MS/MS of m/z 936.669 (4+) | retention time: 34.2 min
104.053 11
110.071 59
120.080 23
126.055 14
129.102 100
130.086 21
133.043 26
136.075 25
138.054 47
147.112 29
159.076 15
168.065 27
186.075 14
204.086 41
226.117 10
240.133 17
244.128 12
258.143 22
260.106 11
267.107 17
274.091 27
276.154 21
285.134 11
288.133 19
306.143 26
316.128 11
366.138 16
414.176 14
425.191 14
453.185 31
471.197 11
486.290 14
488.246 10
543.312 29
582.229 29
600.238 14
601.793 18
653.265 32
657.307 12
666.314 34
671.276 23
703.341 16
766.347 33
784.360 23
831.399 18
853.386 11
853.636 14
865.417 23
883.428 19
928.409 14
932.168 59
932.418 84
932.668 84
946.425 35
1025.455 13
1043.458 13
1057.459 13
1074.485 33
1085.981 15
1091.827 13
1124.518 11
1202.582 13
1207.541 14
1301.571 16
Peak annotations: {"147.11": "y1", "276.15": "y2", "486.29": "y4", "543.31": "y5", "703.34": "y6", "831.40": "y7", "946.43": "y8", "1074.49": "y9", "1202.58": "y10", "601.79": "y10++", "666.31": "y11++", "1085.98": "y18++", "1207.54": "y20++", "1301.57": "y22++", "1091.83": "y28+++", "853.39": "y29++++", "471.20": "b3", "600.24": "b4", "671.28": "b5", "784.36": "b6", "883.43": "b7", "1043.46": "b8", "129.10": "y1-H2O", "130.09": "y1-NH3", "258.14": "y2-H2O", "928.41": "y8-H2O", "1057.46": "y9-NH3", "657.31": "y11-H2O++", "316.13": "b2-H2O", "453.19": "b3-H2O", "582.23": "b4-H2O", "653.27": "b5-H2O", "766.35": "b6-H2O", "865.42": "b7-H2O", "1025.46": "b8-H2O", "1124.52": "b9-H2O", "159.08": "a1", "306.14": "a2", "932.17": "precursor-H2O++++", "932.42": "precursor-NH3++++", "244.13": "internal-DK", "260.11": "internal-VC[Carbamidomethyl]", "267.11": "internal-HE", "285.13": "internal-FH", "414.18": "internal-FHE", "104.05": "M immonium", "110.07": "H immonium", "120.08": "F immonium", "133.04": "C(cam) immonium", "136.08": "Y immonium", "853.64": "y29++++ isotope", "932.67": "precursor-NH3++++ isotope"}
Likeliest peptide: E[Carbamidomethyl]FHEAIVC[Carbamidomethyl]VGMDKSEIMYTDEKQDQC[Carbamidomethyl]GPLEK [25%]; alternatively EFH[Carbamidomethyl]EAIVC[Carbamidomethyl]VGMDKSEIMYTDEKQDQC[Carbamidomethyl]GPLEK [25%]; alternatively [Carbamidomethyl]-EFHEAIVC[Carbamidomethyl]VGMDKSEIMYTDEKQDQC[Carbamidomethyl]GPLEK [20%]
The doubt is over which residue is modified.
Precursor neutral mass: 3742.647 Da

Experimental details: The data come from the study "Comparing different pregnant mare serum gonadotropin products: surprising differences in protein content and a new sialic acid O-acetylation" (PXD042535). Sample organism: Equus caballus. Enzyme used for proteolysis: trypsin. Spectra from Q Exactive.